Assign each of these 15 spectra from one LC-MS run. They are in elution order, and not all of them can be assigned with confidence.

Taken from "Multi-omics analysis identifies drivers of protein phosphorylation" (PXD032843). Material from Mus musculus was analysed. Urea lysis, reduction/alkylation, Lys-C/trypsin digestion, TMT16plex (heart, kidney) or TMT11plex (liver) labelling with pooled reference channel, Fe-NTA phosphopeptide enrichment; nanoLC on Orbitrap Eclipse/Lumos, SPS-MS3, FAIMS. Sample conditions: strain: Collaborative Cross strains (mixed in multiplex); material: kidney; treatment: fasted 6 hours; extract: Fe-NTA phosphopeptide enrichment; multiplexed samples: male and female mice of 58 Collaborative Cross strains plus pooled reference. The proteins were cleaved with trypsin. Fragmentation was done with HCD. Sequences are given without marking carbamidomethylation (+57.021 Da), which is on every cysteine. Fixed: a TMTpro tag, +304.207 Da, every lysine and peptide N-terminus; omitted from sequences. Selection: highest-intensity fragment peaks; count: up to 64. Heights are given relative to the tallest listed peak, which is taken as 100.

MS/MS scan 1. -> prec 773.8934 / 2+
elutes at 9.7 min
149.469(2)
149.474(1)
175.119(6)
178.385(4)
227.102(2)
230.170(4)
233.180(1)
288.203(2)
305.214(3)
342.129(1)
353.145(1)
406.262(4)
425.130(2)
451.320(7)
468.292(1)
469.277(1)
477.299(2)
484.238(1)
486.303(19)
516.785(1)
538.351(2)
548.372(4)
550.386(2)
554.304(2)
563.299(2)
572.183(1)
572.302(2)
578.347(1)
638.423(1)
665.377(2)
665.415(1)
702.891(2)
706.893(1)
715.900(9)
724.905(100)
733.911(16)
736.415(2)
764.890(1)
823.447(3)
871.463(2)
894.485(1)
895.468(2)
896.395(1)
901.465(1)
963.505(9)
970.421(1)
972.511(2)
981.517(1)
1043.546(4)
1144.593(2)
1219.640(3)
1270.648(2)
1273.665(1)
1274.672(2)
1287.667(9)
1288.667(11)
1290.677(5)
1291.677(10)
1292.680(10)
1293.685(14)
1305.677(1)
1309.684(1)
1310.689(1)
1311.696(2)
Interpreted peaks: 175.119 is y1, 288.203 is y2, 305.214 is tag ion, 406.262 is b1, 468.292 is y4-H2O, 469.277 is y4-NH3, 477.299 is b2, 486.303 is y4, 578.347 is b3, 665.377 is b4, 724.905 is p-H3PO4 2+, 736.415 is b5, 764.890 is p-H2O 2+, 823.447 is b6, 871.463 is y9-H3PO4, 894.485 is b7, 963.505 is b8-H3PO4, 972.511 is y10-H3PO4, 1043.546 is y11-H3PO4
Candidate: TATSASAS(+79.97)PTLR
ID confidence: 99%
Alternative assignments: none close
Matched intensity: 52% | From protein: Auxilin (Dnajc6, Q80TZ3) | Residues: 588-599 | Measured neutral mass: 1545.772 Da | Stretches of unproven order: P9-T10

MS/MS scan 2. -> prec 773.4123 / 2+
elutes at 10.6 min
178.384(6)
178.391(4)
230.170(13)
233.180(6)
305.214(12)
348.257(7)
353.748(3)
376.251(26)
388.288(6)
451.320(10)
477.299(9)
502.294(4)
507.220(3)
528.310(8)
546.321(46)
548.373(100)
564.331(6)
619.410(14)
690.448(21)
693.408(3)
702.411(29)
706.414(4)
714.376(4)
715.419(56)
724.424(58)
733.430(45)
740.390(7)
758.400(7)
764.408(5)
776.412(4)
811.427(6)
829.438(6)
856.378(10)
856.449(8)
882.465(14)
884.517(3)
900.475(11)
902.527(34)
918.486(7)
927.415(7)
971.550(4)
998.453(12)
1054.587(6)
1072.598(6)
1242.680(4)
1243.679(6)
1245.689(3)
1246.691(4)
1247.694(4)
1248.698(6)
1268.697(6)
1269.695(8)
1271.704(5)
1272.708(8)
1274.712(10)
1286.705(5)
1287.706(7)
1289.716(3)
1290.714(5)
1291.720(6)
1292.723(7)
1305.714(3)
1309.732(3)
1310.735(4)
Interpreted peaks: 305.214 is tag ion, 348.257 is a1, 376.251 is b1, 451.320 is y1, 477.299 is b2, 546.321 is b3-H3PO4, 548.373 is y2, 619.410 is y3, 690.448 is y4, 724.424 is p-H3PO4 2+, 758.400 is b5-H3PO4, 764.408 is p-H2O 2+, 829.438 is b6-H3PO4, 856.378 is b5, 884.517 is y6-H2O, 900.475 is b7-H3PO4, 902.527 is y6, 927.415 is b6, 971.550 is y7-H3PO4, 998.453 is b7, 1072.598 is y8-H3PO4
Candidate: ATS(+79.97)PDAAPK
ID confidence: 99%
Alternative assignments: none close
Matched intensity: 53% | From protein: E3 ubiquitin/ISG15 ligase TRIM25 (Trim25, Q61510) | Residues: 422-430 | Measured neutral mass: 1544.810 Da | Stretches of unproven order: P4-D5

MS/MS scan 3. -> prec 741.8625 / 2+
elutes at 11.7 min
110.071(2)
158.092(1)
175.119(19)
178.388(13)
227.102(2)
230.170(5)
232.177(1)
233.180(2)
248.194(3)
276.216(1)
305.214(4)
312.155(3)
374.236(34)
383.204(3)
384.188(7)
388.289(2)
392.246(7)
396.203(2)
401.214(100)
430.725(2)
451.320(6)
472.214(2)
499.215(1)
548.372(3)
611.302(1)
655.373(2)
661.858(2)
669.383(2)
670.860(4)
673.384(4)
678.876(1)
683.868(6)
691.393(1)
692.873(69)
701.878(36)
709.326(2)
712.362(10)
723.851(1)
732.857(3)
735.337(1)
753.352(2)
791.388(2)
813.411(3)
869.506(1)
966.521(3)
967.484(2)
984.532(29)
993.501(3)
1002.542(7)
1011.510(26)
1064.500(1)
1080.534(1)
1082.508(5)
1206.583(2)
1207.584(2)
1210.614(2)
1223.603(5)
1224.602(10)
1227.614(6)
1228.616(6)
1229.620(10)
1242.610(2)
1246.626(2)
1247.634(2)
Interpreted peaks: 158.092 is y1-NH3, 175.119 is y1, 227.102 is int PE, 305.214 is tag ion, 312.155 is int PVD, 383.204 is y3-H2O, 384.188 is y3-NH3, 401.214 is y3, 472.214 is b1, 499.215 is y4-NH3, 611.302 is int PTTPVD, 673.384 is b4-H3PO4, 692.873 is p-H3PO4 2+, 712.362 is y6, 732.857 is p-H2O 2+, 753.352 is b4-H2O, 813.411 is y7, 869.506 is b6-H3PO4, 967.484 is b6, 984.532 is b7-H3PO4, 993.501 is y9-H2O, 1011.510 is y9, 1064.500 is b7-H2O, 1082.508 is b7
Candidate: S(+79.97)PTTPVDPER
ID confidence: 99%
Alternative assignments: none close
Matched intensity: 60% | From protein: Calmodulin-regulated spectrin-associated protein 2 (Camsap2, Q8C1B1) | Residues: 836-845 | Measured neutral mass: 1481.710 Da | Stretches of unproven order: P2-T3, P5-V6, P8-E9

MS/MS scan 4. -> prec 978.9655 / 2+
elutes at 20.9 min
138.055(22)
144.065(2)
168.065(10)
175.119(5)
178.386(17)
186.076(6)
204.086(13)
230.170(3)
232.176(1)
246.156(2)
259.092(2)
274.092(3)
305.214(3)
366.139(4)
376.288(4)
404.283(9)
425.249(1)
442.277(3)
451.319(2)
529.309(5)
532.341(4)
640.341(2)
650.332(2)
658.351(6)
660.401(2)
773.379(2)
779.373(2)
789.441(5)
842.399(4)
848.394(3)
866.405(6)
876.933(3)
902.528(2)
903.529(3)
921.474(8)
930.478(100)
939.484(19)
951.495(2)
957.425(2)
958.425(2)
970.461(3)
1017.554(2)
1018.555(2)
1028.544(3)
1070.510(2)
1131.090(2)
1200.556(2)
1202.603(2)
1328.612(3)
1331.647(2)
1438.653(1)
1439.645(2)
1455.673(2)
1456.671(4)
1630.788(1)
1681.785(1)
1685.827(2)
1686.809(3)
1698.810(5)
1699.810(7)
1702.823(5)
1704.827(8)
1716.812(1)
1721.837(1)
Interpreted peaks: 175.119 is y1, 246.156 is y2, 305.214 is tag ion, 376.288 is a1, 404.283 is b1, 425.249 is y4-NH3, 442.277 is y4, 529.309 is y5, 532.341 is b2, 640.341 is y6-H2O, 658.351 is y6, 660.401 is b3, 773.379 is y7, 789.441 is b4, 842.399 is y8-H3PO4, 902.528 is b5, 957.425 is y9-H3PO4, 1017.554 is b6, 1070.510 is y10-H3PO4, 1455.673 is y13-H3PO4
Candidate: VQQEIDS(+79.97)DESPVAR
ID confidence: 99%
Alternative assignments: none close
Matched intensity: 18% | From protein: Nhs protein (Nhs, B7ZWM3) | Residues: 406-419 | Measured neutral mass: 1955.916 Da | Stretches of unproven order: P11-V12

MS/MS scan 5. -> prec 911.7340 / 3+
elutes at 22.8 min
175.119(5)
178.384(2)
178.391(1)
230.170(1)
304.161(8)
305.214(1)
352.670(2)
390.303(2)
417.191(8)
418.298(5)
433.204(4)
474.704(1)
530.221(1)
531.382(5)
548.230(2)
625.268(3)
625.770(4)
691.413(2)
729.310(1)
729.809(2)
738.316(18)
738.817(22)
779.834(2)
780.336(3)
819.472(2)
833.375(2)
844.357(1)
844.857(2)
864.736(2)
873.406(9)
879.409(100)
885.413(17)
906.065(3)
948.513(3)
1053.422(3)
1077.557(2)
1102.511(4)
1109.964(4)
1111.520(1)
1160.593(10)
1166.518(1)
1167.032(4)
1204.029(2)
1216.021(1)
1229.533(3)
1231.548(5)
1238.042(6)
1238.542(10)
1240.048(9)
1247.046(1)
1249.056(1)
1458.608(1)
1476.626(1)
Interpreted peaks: 175.119 is y1, 304.161 is y2, 305.214 is tag ion, 352.670 is y5 2+, 390.303 is a1, 417.191 is y6 2+, 418.298 is b1, 433.204 is y3, 474.704 is y7 2+, 530.221 is y4-H2O, 531.382 is b2, 548.230 is y4, 625.268 is y10 2+, 625.770 is y10 2+ iso1, 691.413 is b3, 729.310 is y12-H2O 2+, 729.809 is y12-NH3 2+, 738.316 is y12 2+, 738.817 is y12 2+ iso1, 779.834 is y13-H3PO4 2+, 780.336 is y13-H3PO4 2+ iso1, 819.472 is b4, 833.375 is y6, 844.357 is y14-H3PO4 2+, 844.857 is y14-H3PO4 2+ iso1, 906.065 is p-NH3 3+, 948.513 is b5, 1077.557 is b6, 1160.593 is b7-H3PO4, 1458.608 is y12-NH3
Candidate: LLCQEET(+79.97)PEATEDERDEER
ID confidence: 99%
Alternative assignments: none close
Matched intensity: 41% | From protein: RNA N(6)-adenosine-methyltransferase METTL16 (Mettl16, Q9CQG2) | Residues: 453-471 | Measured neutral mass: 2732.180 Da | Stretches of unproven order: P8-E9, A10-E12

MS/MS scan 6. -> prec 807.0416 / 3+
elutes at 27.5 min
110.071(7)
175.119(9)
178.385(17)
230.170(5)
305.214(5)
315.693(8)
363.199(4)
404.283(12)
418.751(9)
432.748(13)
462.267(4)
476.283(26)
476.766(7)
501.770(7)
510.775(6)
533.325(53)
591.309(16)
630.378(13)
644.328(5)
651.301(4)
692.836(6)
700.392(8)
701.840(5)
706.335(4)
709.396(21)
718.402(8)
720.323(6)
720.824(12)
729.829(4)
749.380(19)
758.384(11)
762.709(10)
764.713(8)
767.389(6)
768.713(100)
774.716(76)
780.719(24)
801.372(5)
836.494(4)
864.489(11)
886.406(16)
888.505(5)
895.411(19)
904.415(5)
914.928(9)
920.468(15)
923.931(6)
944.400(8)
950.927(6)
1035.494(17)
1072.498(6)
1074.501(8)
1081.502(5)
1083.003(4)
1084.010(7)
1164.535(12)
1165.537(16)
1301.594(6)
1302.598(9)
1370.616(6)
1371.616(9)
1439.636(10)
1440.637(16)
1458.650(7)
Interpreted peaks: 110.071 is immonium H, 175.119 is y1, 305.214 is tag ion, 363.199 is y3, 404.283 is b1, 432.748 is b5 2+, 476.283 is y4, 510.775 is b7-H3PO4 2+, 533.325 is b2, 591.309 is y5, 630.378 is b3, 651.301 is y11 2+, 706.335 is y6, 801.372 is p-NH3 3+, 836.494 is a5, 864.489 is b5, 920.468 is y8, 1035.494 is y9, 1164.535 is y10, 1165.537 is y10 iso1, 1301.594 is y11, 1370.616 is y12-H3PO4, 1371.616 is y12-H3PO4 iso1
Candidate: VEPPHSS(+79.97)HEDLTDDLSTR
ID confidence: 75%
Alternative assignments: VEPPHS(+79.97)SHEDLTDDLSTR, probability 25%
The fragments leave the site open.
From protein: Transmembrane protein 94 (Tmem94, Q7TSH8) | Residues: 439-456 | Measured neutral mass: 2418.103 Da

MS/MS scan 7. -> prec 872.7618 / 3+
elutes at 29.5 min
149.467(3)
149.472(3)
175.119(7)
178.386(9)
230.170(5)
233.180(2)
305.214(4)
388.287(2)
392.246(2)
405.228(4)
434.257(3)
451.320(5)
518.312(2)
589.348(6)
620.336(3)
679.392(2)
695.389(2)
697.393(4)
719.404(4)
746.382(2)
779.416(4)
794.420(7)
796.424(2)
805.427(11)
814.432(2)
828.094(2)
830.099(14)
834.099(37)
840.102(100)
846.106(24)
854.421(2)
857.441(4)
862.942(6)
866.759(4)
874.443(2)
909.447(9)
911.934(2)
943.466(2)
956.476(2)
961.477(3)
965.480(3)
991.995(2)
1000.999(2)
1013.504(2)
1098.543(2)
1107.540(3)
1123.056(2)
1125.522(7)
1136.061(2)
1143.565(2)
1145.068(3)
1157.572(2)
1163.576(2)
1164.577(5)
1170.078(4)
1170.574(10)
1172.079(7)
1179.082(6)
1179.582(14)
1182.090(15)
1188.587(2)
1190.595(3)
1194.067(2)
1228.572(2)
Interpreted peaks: 175.119 is y1, 305.214 is tag ion, 392.246 is b1, 405.228 is y3, 518.312 is y4, 589.348 is y5, 679.392 is b4, 697.393 is y10-H3PO4 2+, 746.382 is y10 2+, 779.416 is b9 2+, 794.420 is b5, 805.427 is y7, 840.102 is p-H3PO4 3+, 854.421 is y12 2+, 857.441 is b11-H3PO4 2+, 862.942 is y13-H3PO4 2+, 866.759 is p-H2O 3+, 874.443 is y8-H3PO4, 909.447 is b6, 911.934 is y13 2+, 961.477 is y9-H3PO4, 965.480 is b13-H3PO4 2+, 1000.999 is b14-H3PO4 2+, 1013.504 is y16-H3PO4 2+, 1123.056 is b16-H3PO4 2+, 1125.522 is b8
Candidate: STSVDDTDKSS(+79.97)SEAIMVR
ID confidence: 85%
Alternative assignments: STSVDDTDKSSS(+79.97)EAIMVR, probability 10%
The fragments leave the site open.
Matched intensity: 49% | From protein: Cordon-bleu protein-like 1 (Cobll1, Q3UMF0) | Residues: 364-381 | Measured neutral mass: 2615.264 Da | Stretches of unproven order: T2-V4, T7-D8, S10-S11, S12-E13, M16-V17

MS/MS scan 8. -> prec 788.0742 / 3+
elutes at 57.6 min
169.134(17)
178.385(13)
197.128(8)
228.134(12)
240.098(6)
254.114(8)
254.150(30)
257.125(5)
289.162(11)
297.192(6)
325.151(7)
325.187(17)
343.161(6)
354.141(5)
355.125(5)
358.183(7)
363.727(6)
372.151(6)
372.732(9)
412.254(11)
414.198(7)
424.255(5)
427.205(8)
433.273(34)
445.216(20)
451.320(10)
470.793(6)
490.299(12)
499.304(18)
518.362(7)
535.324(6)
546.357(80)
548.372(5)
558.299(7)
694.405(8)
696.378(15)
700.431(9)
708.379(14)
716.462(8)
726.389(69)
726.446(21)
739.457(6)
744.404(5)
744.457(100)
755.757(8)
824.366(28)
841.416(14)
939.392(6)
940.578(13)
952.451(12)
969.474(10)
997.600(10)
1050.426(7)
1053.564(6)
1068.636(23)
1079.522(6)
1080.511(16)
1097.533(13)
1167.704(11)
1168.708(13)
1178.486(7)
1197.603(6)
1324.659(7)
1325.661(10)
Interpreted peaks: 169.134 is int PV-CO, 197.128 is int PV, 228.134 is int VQ, 254.150 is int PVG, 257.125 is int QQ, 289.162 is y2, 325.187 is int PVGA, 358.183 is y3-H3PO4, 372.151 is int QQD, 424.255 is int PVGAV, 433.273 is b1, 445.216 is y4-H3PO4, 518.362 is a2, 546.357 is b2, 558.299 is y5-H3PO4, 716.462 is a4, 726.389 is y7-H3PO4, 726.446 is b4-H2O, 744.457 is b4, 824.366 is y7, 841.416 is y8-H3PO4, 939.392 is y8, 940.578 is b6, 969.474 is y9-H3PO4, 997.600 is b7, 1050.426 is y9-NH3, 1068.636 is b8, 1097.533 is y10-H3PO4, 1167.704 is b9, 1168.708 is b9 iso1, 1178.486 is y10-NH3, 1324.659 is y13-H3PO4, 1325.661 is y13-H3PO4 iso1
Candidate: QLPTPVGAVQQDPALSS(+79.97)NR
ID confidence: 90%
Alternative assignments: QLPTPVGAVQQDPALS(+79.97)SNR, probability 5%
The fragments leave the site open.
Matched intensity: 71% | From protein: Casein kinase I isoform gamma-3 (Csnk1g3, Q8C4X2) | Residues: 330-348 | Measured neutral mass: 2361.201 Da | Stretches of unproven order: P3-T4, P5-V6, P13-S17, N18-R19

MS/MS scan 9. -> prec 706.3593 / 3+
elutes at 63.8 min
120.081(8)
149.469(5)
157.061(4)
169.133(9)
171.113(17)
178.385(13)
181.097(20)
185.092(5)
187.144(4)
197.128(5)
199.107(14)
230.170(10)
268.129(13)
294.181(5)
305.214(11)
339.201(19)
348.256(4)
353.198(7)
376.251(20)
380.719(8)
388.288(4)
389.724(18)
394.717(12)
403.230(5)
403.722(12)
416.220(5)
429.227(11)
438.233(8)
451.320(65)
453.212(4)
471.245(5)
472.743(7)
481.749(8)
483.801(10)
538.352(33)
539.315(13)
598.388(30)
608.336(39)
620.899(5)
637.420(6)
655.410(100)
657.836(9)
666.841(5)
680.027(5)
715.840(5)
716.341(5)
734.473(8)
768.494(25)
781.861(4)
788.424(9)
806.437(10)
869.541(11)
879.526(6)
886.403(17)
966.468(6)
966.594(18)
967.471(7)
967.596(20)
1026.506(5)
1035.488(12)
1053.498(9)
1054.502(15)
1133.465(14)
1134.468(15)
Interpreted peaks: 120.081 is immonium F, 171.113 is int LG, 181.097 is int PT-H2O, 185.092 is int SP, 199.107 is int PT, 305.214 is tag ion, 348.256 is a1, 376.251 is b1, 451.320 is y1, 483.801 is y6 2+, 539.315 is b2, 598.388 is y2, 608.336 is b3-H3PO4, 655.410 is y3, 768.494 is y4, 806.437 is b5-H3PO4, 869.541 is y5, 886.403 is b5-H2O, 966.468 is b6-H3PO4, 966.594 is y6, 967.471 is b6-H3PO4 iso1, 967.596 is y6 iso1, 1053.498 is b7-H3PO4, 1133.465 is b7-H2O, 1134.468 is b7-H2O iso1
Candidate: AYS(+79.97)PTCSPTLGFK
ID confidence: 99%
Alternative assignments: none close
Matched intensity: 60% | From protein: Transcription factor Gibbin (Ahdc1, Q6PAL7) | Residues: 1390-1402 | Measured neutral mass: 2116.056 Da | Stretches of unproven order: S3-S7

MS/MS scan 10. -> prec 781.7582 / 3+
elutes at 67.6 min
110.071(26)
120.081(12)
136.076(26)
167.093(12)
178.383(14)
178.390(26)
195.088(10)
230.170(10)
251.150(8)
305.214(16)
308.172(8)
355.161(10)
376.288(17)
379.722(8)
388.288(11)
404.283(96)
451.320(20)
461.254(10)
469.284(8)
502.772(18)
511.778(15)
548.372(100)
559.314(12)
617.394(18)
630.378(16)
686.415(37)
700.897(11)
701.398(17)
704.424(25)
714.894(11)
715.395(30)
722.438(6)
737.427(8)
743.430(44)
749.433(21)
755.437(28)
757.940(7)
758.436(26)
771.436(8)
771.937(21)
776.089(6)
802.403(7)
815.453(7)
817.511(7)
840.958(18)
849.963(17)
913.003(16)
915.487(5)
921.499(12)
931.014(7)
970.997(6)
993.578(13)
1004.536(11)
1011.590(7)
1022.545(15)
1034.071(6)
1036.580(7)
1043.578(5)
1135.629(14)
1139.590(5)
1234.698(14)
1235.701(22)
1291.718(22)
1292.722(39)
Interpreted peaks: 110.071 is immonium H, 136.076 is immonium Y, 167.093 is int GH-CO, 195.088 is int GH, 251.150 is int HL, 305.214 is tag ion, 308.172 is int GHL, 355.161 is int PEQ, 376.288 is a1, 404.283 is b1, 451.320 is y1, 548.372 is y2, 617.394 is y3-H3PO4, 630.378 is b3, 704.424 is y4-H3PO4, 714.894 is b10 2+, 758.436 is b4, 771.436 is b11 2+, 776.089 is p-NH3 3+, 802.403 is y4, 817.511 is y5-H3PO4, 915.487 is y5, 921.499 is b5, 1004.536 is b6-H2O, 1011.590 is y7-H3PO4, 1022.545 is b6, 1135.629 is b7, 1234.698 is b8, 1291.718 is b9
Candidate: VPEQYTLVGHLSS(+79.97)PK
ID confidence: 98%
Alternative assignments: none close
Matched intensity: 51% | From protein: Rho GTPase-activating protein 6 (Arhgap6, O54834) | Residues: 701-715 | Measured neutral mass: 2342.253 Da | Stretches of unproven order: P2-E3, S12-S13

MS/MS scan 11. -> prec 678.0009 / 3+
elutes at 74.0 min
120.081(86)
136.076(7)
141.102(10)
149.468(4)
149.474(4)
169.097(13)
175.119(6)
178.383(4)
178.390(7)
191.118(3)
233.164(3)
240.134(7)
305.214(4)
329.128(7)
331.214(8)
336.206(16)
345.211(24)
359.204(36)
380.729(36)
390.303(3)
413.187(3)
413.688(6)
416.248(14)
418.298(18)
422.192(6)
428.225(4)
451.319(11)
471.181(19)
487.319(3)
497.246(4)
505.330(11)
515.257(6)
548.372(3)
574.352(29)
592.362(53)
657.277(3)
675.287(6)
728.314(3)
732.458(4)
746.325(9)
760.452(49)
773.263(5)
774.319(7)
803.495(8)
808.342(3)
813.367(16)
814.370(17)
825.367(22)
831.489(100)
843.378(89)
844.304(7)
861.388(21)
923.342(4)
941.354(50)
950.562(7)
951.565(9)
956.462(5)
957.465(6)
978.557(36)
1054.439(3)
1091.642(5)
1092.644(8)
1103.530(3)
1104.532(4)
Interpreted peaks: 120.081 is immonium F, 141.102 is int PA-CO, 169.097 is int PA, 175.119 is y1, 240.134 is int PAA, 305.214 is tag ion, 329.128 is int PAC, 359.204 is y3, 390.303 is a1, 418.298 is b1, 422.192 is y8-H3PO4 2+, 428.225 is y4-H3PO4, 471.181 is y8 2+, 487.319 is b2-H2O, 505.330 is b2, 515.257 is y5-H3PO4, 574.352 is b3-H2O, 592.362 is b3, 675.287 is y6-H3PO4, 732.458 is a5, 746.325 is y7-H3PO4, 760.452 is b5, 773.263 is y6, 803.495 is a6, 831.489 is b6, 843.378 is y8-H3PO4, 844.304 is y7, 923.342 is y8-H2O, 941.354 is y8, 950.562 is a7, 951.565 is a7 iso1, 956.462 is y9-H3PO4, 957.465 is y9-H3PO4 iso1, 978.557 is b7, 1054.439 is y9, 1091.642 is b8, 1103.530 is y10-H3PO4
Candidate: LSSPAAFLPACSS(+79.97)PSR
ID confidence: 95%
Alternative assignments: none close
Matched intensity: 73% | From protein: C2 domain-containing protein 5 (C2cd5, Q7TPS5) | Residues: 248-263 | Measured neutral mass: 2030.981 Da | Stretches of unproven order: P4-A5, C11-S13, P14-S15

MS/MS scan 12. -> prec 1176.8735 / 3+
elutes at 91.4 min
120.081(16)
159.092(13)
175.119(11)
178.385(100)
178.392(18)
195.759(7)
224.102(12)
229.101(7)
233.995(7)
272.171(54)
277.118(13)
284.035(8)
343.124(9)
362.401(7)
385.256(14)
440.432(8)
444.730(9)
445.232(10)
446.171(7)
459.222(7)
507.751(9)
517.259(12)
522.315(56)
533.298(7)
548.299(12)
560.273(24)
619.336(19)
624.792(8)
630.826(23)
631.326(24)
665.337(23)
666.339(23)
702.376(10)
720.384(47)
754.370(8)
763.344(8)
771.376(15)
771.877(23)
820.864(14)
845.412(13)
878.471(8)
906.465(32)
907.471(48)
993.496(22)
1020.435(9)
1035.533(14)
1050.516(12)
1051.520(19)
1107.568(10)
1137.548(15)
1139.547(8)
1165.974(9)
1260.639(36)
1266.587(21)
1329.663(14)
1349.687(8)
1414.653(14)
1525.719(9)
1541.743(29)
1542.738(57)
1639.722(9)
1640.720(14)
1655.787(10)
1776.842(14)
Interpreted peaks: 120.081 is immonium F, 159.092 is immonium W, 175.119 is y1, 272.171 is y2, 277.118 is int EF, 385.256 is y3, 445.232 is y8-H2O 2+, 522.315 is y4, 548.299 is b3, 619.336 is b4, 630.826 is y12 2+, 631.326 is y12 2+ iso1, 665.337 is y13-H3PO4 2+, 702.376 is b5-H2O, 720.384 is b5, 771.376 is y15-H3PO4 2+, 771.877 is y15-H3PO4 2+ iso1, 878.471 is a6, 906.465 is b6, 907.471 is y8, 993.496 is b7, 1035.533 is y9, 1050.516 is b8, 1137.548 is b9, 1260.639 is y12, 1266.587 is b10, 1329.663 is y13-H3PO4, 1541.743 is y15-H3PO4, 1639.722 is y15, 1640.720 is y15 iso1, 1655.787 is b13
Candidate: GGEATWSGSEFEISFPDS(+79.97)PGAQAQADHLPR
ID confidence: 99%
Alternative assignments: none close
Matched intensity: 58% | From protein: Golgi reassembly-stacking protein 1 (Gorasp1, Q91X51) | Residues: 359-388 | Measured neutral mass: 3527.599 Da | Stretches of unproven order: G1-E3, F11-I13, S14-F15, P16-S18, P19-A21, A23-D26

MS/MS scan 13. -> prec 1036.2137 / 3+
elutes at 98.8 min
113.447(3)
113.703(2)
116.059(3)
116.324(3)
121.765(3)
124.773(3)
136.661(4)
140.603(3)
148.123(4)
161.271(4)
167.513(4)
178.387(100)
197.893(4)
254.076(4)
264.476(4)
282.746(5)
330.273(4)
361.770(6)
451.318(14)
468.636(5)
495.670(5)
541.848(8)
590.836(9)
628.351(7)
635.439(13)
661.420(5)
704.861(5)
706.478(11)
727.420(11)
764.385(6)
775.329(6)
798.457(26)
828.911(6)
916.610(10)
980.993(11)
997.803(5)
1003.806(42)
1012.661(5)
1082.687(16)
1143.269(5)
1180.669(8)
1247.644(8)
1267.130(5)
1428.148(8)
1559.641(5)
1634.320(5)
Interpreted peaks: 451.318 is y1, 541.848 is y8-H3PO4 2+, 590.836 is y8 2+, 628.351 is b2, 635.439 is y3, 706.478 is y4, 727.420 is b3, 798.457 is b4, 916.610 is y6, 1082.687 is y8-H3PO4, 1180.669 is y8
Candidate: HWVAPGGPYSSETPGVPS(+79.97)PIAALK
ID confidence: 90%
Alternative assignments: none close
Matched intensity: 30% | From protein: Interferon regulatory factor 2-binding protein 1 (Irf2bp1, Q8R3Y8) | Residues: 404-427 | Measured neutral mass: 3105.619 Da | Stretches of unproven order: H1-W2, P5-V16, P17-S18, P19-I20, A22-L23

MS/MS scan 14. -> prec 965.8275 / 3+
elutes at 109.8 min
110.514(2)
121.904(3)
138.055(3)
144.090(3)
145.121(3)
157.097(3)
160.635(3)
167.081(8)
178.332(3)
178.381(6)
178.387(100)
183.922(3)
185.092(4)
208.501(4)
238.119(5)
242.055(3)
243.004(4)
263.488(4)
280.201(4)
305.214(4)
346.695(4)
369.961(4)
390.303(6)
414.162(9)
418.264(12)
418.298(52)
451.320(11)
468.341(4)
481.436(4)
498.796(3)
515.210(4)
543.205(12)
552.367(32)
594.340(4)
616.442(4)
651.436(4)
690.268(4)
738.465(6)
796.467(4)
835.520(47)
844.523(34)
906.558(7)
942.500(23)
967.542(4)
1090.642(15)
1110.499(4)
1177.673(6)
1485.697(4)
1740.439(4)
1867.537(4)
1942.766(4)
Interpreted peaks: 157.097 is int SP-CO, 167.081 is int SP-H2O, 185.092 is int SP, 305.214 is tag ion, 390.303 is a1, 414.162 is int PNSD, 418.264 is y5 2+, 418.298 is b1, 451.320 is y1, 543.205 is int PNSDE, 552.367 is y2, 651.436 is y3, 690.268 is int PNSDEF, 738.465 is y4, 835.520 is y5, 844.523 is b5-H3PO4, 906.558 is y6, 942.500 is b5, 1090.642 is y8, 1177.673 is y9
Candidate: IPS(+79.97)FLPNSDEFSSPSAPSVTK
ID confidence: 99%
Alternative assignments: none close
Matched intensity: 58% | From protein: A-kinase anchor protein 13 (Akap13, E9Q394) | Residues: 2661-2681 | Measured neutral mass: 2894.461 Da | Stretches of unproven order: P2-L5, P6-S12, P14-S15

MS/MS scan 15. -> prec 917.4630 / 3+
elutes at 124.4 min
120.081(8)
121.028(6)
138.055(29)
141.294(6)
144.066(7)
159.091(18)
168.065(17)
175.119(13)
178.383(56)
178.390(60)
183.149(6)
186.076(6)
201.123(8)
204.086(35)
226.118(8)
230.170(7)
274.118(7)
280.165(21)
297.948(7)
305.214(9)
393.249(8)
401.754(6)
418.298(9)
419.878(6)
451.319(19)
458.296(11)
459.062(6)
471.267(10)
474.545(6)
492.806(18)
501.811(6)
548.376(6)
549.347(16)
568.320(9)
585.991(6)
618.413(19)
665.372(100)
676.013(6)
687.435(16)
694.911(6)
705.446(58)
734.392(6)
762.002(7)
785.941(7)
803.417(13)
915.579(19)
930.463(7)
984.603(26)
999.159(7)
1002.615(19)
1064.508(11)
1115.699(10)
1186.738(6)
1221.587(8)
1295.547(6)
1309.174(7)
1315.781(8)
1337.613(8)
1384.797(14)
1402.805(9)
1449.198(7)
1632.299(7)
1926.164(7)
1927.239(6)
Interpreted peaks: 159.091 is immonium W, 175.119 is y1, 201.123 is int SL, 226.118 is int PQ, 274.118 is int SW, 305.214 is tag ion, 418.298 is b1, 471.267 is y4, 568.320 is y5, 618.413 is b3, 665.372 is y6, 687.435 is b4-H2O, 705.446 is b4, 734.392 is y7-H3PO4, 915.579 is b6, 984.603 is b7-H2O, 1002.615 is b7, 1064.508 is y10-H3PO4, 1115.699 is b8, 1186.738 is b9, 1315.781 is b10, 1337.613 is y12-H3PO4, 1384.797 is b11-H2O, 1402.805 is b11
Candidate: LSLSPISLAESWENSS(+79.97)PPPQAR
ID confidence: 90%
Alternative assignments: LSLSPISLAESWENS(+79.97)SPPPQAR, probability 5%
The fragments leave the site open.
Matched intensity: 46% | From protein: Predicted gene 7694 (Gm7694, J3QNH8) | Residues: 232-253 | Measured neutral mass: 2749.367 Da | Stretches of unproven order: S2-L3, P5-I6, W12-S16, P19-A21